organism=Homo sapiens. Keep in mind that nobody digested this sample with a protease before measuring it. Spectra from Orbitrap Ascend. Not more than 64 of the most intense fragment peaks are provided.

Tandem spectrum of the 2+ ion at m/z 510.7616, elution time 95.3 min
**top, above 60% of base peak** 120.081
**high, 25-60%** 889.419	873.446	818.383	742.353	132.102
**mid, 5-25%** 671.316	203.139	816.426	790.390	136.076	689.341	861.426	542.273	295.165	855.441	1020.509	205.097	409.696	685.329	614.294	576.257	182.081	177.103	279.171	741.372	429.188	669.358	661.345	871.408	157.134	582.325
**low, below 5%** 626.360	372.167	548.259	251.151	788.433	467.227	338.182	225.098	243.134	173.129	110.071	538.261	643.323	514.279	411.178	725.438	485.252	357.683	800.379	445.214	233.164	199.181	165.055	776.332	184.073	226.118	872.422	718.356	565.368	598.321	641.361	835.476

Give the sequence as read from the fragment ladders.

The precursor has m/z 510.7616 and charge 2+, which gives a neutral mass of 1019.509 Da.

y ions: C-terminus first, starting mass water plus a proton (19.018):
y1 132.102: +113.084 = L/I
y2 203.139: +71.037 = A
y? 582.325: +379.186 = a stretch of undetermined residues
y? 669.358: +87.033 = S
y? 816.426: +147.068 = F
y? 873.446: +57.020 = G
The last y ion falls 147.07 short of MH+, which corresponds to F

b ions: N-terminus first, starting mass one proton (1.007):
b2 205.097: +204.090 = possibly F + G (order not shown)
b? 576.257: +371.160 = a stretch of undetermined residues
b? 689.341: +113.084 = L/I
b? 818.383: +129.042 = E
b? 889.419: +71.036 = A
Step from the final b ion to the whole peptide (MH+ - H2O): 113.09 = L/I

From b 576.257, y 582.325 and the neutral mass: 137.06 = H

The matched peptide is FGFSHLEAL, calculated mass 1019.508 Da. The masses do not tell L from I, so that choice is not read from the ladders.

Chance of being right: 0.99
Peak annotations: imm F = 120.081 | b8 = 889.419 | y8 = 873.446 | b7 = 818.383 | y1 = 132.102 | y2 = 203.139 | y7 = 816.426 | a7 = 790.390 | b6 = 689.341 | a8 = 861.426 | y8-H2O = 855.441 | precursor = 1020.509 | b2 = 205.097 | b7²⁺ = 409.696 | b5 = 576.257 | a2 = 177.103 | internal GFSH = 429.188 | y6 = 669.358 | a6 = 661.345 | b8-H2O = 871.408 | y5 = 582.325 | internal FSH = 372.167 | a5 = 548.259 | internal HL = 251.151 | internal SHLE = 467.227 | internal SHL = 338.182 | internal SH = 225.098 | internal LE = 243.134 | imm H = 110.071 | internal FSHL = 485.252 | b7-H2O = 800.379 | b8²⁺ = 445.214